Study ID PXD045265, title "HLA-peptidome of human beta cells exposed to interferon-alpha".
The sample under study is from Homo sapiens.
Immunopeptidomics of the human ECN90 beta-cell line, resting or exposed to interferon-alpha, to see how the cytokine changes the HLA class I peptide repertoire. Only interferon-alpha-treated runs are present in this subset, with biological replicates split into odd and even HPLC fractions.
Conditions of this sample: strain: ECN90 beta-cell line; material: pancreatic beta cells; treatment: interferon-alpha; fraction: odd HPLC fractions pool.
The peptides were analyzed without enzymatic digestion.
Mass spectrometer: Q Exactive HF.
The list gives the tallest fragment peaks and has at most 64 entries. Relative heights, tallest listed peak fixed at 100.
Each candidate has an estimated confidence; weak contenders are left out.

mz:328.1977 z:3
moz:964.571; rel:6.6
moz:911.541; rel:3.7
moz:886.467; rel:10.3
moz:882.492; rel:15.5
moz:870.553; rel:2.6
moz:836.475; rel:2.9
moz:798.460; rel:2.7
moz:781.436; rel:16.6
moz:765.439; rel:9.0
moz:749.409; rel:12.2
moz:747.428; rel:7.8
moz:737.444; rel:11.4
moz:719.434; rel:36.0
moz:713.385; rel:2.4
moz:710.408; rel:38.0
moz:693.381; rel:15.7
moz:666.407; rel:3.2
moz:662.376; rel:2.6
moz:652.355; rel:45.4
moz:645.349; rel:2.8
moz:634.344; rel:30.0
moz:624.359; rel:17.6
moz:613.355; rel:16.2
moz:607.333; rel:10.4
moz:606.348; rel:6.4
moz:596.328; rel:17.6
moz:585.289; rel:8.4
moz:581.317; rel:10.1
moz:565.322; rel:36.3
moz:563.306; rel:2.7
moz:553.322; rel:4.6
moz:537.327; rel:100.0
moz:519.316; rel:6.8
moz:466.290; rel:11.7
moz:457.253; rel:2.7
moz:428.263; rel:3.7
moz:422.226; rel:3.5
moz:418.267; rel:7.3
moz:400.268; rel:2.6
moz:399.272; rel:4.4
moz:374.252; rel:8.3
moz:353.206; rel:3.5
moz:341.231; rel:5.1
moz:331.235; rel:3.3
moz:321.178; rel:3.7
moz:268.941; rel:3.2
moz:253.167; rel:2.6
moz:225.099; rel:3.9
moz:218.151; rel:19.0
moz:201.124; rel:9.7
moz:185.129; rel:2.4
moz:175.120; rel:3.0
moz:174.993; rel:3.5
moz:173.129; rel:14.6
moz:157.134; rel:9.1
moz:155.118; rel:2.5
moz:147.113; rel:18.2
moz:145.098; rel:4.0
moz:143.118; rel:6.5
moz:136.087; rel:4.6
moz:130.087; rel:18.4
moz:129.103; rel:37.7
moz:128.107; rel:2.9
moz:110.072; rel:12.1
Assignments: 537.327 a5, 652.355 b6, 129.103 y1-H2O, 565.322 b5, 634.344 b6-H2O, 218.151 y2, 130.087 y1-NH3, 147.113 y1, 624.359 a6, 781.436 y7-NH3, 110.072 immonium H, 737.444 a7, 201.124 y2-NH3, 157.134 a2, 765.439 b7, 747.428 b7-H2O, 418.267 y4, 341.231 b3, 428.263 b4, 911.541 y8, 331.235 y3, 836.475 b8, 798.460 y7, 400.268 a4, 185.129 b2
Candidate peptides:
  ALRSHSLAK: very strong
PTMs: none; Molecular formula: C42H75N15O12; Precursor error: -0.7 ppm; Share of listed intensity explained: 57%; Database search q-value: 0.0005; Protein match: Trifunctional enzyme subunit beta, mitochondrial (HADHB, P55084); Residues: 245-253; Taxon: Homo sapiens; Residues whose order the peaks leave open: none
Likely also present: AVTKYTSSK, 3+, precursor 328.85. Ions: 321.178 y3, 422.226 y4, 585.289 y5, 713.385 y6